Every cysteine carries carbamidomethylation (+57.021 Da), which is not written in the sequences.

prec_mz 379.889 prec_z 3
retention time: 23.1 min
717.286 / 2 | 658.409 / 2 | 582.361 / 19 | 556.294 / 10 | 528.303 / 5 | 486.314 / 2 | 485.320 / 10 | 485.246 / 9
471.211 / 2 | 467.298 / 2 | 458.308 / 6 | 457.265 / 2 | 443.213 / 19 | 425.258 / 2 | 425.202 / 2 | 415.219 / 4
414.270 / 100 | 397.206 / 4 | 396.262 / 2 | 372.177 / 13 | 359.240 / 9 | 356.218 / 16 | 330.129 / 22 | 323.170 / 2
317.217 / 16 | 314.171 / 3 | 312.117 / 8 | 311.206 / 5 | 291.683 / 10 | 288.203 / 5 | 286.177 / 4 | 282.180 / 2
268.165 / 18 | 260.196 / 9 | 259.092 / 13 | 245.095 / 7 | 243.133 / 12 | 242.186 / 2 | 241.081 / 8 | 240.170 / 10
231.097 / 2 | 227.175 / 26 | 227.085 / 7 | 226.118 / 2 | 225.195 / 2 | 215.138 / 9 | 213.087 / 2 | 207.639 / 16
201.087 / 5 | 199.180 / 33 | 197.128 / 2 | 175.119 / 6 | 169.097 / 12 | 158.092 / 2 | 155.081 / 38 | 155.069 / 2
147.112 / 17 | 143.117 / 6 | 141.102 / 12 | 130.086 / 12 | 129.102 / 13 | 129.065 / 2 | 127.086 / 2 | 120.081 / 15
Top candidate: IIEEAPAPGIK
ID confidence: high
PTMs: none
Bonds covered: 7 of 10
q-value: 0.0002
Source protein: Methylcrotonoyl-CoA carboxylase subunit alpha, mitochondrial (MCCC1, Q96RQ3)
Location: 285-295
Taxon: Homo sapiens
Precursor neutral mass: 1136.645 Da
Residues the ladder does not order: E4-A5, P6-A7
Interpreted peaks: int(PG-CO) at 127.086 | y1-H2O at 129.102 | y1-NH3 at 130.086 | int(AP-CO) at 141.102 | y1 at 147.112 | int(PG) at 155.081 | int(AP) at 169.097 | a2 at 199.180 | int(EA) at 201.087 | y4 2+ at 207.639 | int(IE-CO) at 215.138 | int(APG) at 226.118 | b2 at 227.175 | int(EE-CO) at 231.097 | int(EE-H2O) at 241.081 | y2-H2O at 242.186 | int(IE) at 243.133 | int(EE) at 259.092 | y2 at 260.196 | int(PGI) at 268.165 | y6 2+ at 291.683 | int(EEA-H2O) at 312.117 | y3 at 317.217 | int(PAPG) at 323.170 | int(EEA) at 330.129 | b3 at 356.218 | int(IEE) at 372.177 | y4-H2O at 396.262 | y4 at 414.270 | int(IEEA) at 443.213 | a5 at 528.303 | b5 at 556.294 | y6 at 582.361

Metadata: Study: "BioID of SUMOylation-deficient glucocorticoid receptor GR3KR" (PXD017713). Sample source (organism): Homo sapiens. Conditions of this sample: strain: Flp-In 293 T-REx; material: cells; genotype: BirA*-GR3KR SUMOylation-deficient glucocorticoid receptor (K277,293,703R), tetracycline-inducible; treatment: vehicle (ethanol); time: 6 h; extract: Strep-Tactin biotin pull-down. Enzyme: trypsin. Fragmentation: HCD; instrument: LTQ Orbitrap Elite.